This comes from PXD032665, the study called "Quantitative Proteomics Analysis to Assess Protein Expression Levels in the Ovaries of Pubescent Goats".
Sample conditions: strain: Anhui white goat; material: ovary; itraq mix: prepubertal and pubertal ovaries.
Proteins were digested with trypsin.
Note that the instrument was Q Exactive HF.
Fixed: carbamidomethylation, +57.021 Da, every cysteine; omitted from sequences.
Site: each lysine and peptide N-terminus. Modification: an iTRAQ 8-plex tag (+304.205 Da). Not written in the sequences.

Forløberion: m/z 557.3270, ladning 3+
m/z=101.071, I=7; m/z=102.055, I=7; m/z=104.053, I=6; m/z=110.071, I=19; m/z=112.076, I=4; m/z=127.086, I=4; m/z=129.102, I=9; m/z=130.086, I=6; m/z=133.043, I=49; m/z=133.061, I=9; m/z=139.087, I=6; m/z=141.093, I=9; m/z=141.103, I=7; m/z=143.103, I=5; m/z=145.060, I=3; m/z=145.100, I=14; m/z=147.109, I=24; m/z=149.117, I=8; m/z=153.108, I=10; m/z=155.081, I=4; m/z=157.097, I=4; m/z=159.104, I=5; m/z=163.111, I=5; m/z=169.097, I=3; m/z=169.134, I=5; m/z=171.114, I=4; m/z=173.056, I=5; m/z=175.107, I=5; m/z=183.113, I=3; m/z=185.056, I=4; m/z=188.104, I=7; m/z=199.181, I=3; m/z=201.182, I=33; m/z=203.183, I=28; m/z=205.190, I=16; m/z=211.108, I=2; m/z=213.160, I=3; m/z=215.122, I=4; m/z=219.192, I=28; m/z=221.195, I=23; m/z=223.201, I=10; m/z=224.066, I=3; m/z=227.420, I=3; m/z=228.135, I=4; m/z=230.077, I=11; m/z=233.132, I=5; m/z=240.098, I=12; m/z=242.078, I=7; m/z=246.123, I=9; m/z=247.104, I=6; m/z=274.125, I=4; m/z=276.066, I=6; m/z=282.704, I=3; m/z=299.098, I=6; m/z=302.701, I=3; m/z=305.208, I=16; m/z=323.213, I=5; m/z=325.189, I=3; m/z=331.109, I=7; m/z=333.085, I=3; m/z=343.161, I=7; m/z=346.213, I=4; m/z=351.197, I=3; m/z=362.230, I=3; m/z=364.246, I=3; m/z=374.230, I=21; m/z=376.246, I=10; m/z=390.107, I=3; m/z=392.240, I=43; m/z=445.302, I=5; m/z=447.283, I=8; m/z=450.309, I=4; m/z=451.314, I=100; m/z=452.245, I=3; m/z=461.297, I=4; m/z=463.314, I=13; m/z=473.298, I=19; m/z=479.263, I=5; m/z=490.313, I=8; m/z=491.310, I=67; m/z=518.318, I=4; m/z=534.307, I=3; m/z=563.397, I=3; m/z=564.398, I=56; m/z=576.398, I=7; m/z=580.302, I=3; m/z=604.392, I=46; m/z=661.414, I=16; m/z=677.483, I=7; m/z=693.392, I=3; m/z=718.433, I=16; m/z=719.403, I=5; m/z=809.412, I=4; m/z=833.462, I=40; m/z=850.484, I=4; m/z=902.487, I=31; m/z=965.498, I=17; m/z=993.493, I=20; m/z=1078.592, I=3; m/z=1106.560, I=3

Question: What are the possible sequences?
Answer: SVLGGDCLLK
Conf.: 99%

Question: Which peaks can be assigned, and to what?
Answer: 451.314 y1; 564.398 y2; 282.704 y2 2+; 677.483 y3; 392.240 b1; 491.310 b2; 604.392 b3; 661.414 b4; 718.433 b5; 833.462 b6; 993.493 b7; 473.298 b2-H2O; 364.246 a1; 463.314 a2; 576.398 a3; 965.498 a7; 145.060 int. GD-CO; 173.056 int. GD; 213.160 int. VL; 230.077 int. GGD; 333.085 int. GDC; 343.161 int. LGGD; 390.107 int. GGDC; 133.043 imm C(cam); 305.208 whole tag

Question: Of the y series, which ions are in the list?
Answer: y1, y2 and y3.

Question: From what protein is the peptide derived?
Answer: Tyrosine-protein kinase (CSK, A0A452FQZ5), residues 284 to 293.

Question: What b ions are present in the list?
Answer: b1, b2, b3, b4, b5, b6 and b7.

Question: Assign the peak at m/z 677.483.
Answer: The ion y3 gives the peak at m/z 677.483; it corresponds to the last 3 residues (LLK), charge 1+.